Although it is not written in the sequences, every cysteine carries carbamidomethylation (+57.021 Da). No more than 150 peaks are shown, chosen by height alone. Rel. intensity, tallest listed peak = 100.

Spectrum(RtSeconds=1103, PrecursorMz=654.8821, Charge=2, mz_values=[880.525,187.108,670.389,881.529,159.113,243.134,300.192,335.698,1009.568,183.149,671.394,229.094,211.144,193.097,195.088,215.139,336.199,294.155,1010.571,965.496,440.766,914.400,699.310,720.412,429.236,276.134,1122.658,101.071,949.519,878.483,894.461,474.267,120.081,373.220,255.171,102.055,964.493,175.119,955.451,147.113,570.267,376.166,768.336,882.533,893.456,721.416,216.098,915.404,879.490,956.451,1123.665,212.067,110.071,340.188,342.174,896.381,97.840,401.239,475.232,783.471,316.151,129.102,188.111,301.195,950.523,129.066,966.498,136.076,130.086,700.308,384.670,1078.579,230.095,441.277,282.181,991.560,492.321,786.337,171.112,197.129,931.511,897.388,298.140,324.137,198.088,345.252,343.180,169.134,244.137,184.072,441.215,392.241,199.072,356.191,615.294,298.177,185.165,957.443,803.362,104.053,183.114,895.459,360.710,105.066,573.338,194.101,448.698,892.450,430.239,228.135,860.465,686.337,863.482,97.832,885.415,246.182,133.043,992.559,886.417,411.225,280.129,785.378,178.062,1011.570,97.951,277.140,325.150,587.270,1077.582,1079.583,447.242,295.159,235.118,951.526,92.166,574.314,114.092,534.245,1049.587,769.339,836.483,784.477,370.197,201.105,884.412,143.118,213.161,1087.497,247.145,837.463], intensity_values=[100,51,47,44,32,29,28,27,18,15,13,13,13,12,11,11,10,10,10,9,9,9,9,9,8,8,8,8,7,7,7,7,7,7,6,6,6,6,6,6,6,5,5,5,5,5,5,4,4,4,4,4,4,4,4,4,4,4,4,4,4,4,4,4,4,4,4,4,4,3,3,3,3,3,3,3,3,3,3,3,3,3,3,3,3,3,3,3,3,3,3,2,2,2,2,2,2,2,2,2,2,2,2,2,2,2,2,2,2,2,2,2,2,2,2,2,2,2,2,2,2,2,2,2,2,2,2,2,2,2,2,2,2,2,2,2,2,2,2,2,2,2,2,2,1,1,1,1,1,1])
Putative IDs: {"SVIEPLPVTPTR": "confident"}
Molecular formula: C59H101N15O18
Calculated mass: 1307.7449 Da
Mass error: +3.6 ppm
Share of listed intensity explained: 60%
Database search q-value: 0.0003
Source protein: Serine/threonine-protein kinase PAK 1 (Pak1, O88643)
Position in protein: 204-215
Order not shown by the fragments: S1-V2, P10-T11
Peaks accounted for:
- y8, 880.525
- b2, 187.108
- y6, 670.389
- y8 isotope, 881.529
- a2, 159.113
- int(IE), 243.134
- b3, 300.192
- y6^2+, 335.698
- y9, 1009.568
- int(PL-28), 183.149
- y6 isotope, 671.394
- int(PL), 211.144
- int(IE-28), 215.139
- y6^2+ isotope, 336.199
- y9 isotope, 1010.571
- y8^2+, 440.766
- b4, 429.236
- y10, 1122.658
- y4, 474.267
- y3, 373.220
- E immonium, 102.055
- y1, 175.119
- y8 2nd isotope, 882.533
- y10 isotope, 1123.665
- int(IEP), 340.188
- a4, 401.239
- y7, 783.471
- b2 isotope, 188.111
- b3 isotope, 301.195
- b3-18, 282.181
- y9-18, 991.560
- int(PV), 197.129
- int(PV-28), 169.134
- int(IE) isotope, 244.137
- y7^2+, 392.241
- y3-17, 356.191
- int(PVT), 298.177
- int(VI-28), 185.165
- y5, 573.338
- b4 isotope, 430.239
- y9-18 isotope, 992.559
- b4-18, 411.225
- y9 2nd isotope, 1011.570
- y7 isotope, 784.477
- int(VI), 213.161

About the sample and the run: The sample was prepared from Mus musculus. Protease used: trypsin. Fragmentation by HCD; spectra measured on Q Exactive.